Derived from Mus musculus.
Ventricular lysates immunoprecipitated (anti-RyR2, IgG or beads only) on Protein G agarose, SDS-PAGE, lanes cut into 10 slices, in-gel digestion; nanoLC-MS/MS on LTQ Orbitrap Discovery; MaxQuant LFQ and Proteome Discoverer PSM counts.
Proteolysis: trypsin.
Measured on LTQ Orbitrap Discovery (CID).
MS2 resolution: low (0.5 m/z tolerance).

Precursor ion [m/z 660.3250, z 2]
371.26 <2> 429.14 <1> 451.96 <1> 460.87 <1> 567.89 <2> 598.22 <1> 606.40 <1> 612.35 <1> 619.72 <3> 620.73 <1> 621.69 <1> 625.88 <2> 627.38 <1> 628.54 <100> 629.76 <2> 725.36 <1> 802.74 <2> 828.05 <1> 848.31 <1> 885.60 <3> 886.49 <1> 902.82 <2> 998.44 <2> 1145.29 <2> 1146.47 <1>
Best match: [+57.0215]-VNEAREELM[+15.9949]R
Probability correct: 35%
Lower-ranked matches: none
Neutral mass: 1318.635 Da
Ion assignments: 885.60 (b7+) | 886.49 (b7+ isotope)